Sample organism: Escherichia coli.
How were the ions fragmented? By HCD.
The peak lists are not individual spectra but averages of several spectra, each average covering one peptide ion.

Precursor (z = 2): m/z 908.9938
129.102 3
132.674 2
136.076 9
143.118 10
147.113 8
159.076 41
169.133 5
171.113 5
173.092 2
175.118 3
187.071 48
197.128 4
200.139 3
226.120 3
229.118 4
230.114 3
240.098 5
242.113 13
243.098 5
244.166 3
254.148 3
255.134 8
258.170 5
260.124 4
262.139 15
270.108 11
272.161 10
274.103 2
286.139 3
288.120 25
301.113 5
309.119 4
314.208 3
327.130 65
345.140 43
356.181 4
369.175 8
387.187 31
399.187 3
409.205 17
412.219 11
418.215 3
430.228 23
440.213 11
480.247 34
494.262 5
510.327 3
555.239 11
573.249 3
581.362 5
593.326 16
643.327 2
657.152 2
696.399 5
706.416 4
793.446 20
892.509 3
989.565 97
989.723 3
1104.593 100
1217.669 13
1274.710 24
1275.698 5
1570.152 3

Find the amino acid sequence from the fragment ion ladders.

The 2+ precursor ion, m/z 908.9938, has neutral mass 1815.973 Da.

The y-ion series, read from the C-terminus, with a start of 19.018 (water plus a proton):
y1 147.113: +128.095 = K
y2 262.139: +115.026 = D
y3 409.205: +147.066 = F
y4 480.247: +71.042 = A
y5 593.326: +113.079 = L/I
y6 706.416: +113.090 = L/I
y7 793.446: +87.030 = S
y8 892.509: +99.063 = V
y9 989.565: +97.056 = P
y10 1104.593: +115.028 = D
y11 1217.669: +113.076 = L/I
y12 1274.710: +57.041 = G
MH+ - last y ion: 542.27 = a stretch that the mass alone does not identify

These singly charged ions give only part of the sequence: <gap 542.27>GLDPVSLLAFDK. L = Leu or Ile.

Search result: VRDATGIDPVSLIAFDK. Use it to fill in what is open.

VRDAT weighs 542.281, for the gap of 542.27.
Total: 1815.973 Da calculated, 1815.973 Da from the precursor.

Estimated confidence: 0.99
Explained peaks: y10 = 1104.59 | y9 = 989.57 | internal-DA = 187.07 | internal-DATG = 345.14 | internal-TG = 159.08 | y4 = 480.25 | internal-TGID = 387.19 | internal-DAT = 288.12 | y12 = 1274.71 | y7 = 793.45 | y3 = 409.21 | y5 = 593.33 | y2 = 262.14 | y11 = 1217.67 | internal-DAT-H2O = 270.11 | internal-TGI = 272.16 | internal-GI-CO = 143.12 | y1 = 147.11 | y12 iso1 = 1275.70 | internal-PV-CO = 169.13 | internal-PVSLIA = 581.36 | internal-GI = 171.11 | internal-ID = 229.12 | internal-PV = 197.13 | y6 = 706.42 | internal-GID = 286.14 | internal-PVSLI = 510.33 | y8 = 892.51 | internal-TGI-H2O = 254.15 | y1-H2O = 129.10 | internal-SLI = 314.21 | internal-DPVS = 399.19 | internal-ATG = 230.11 | internal-AT = 173.09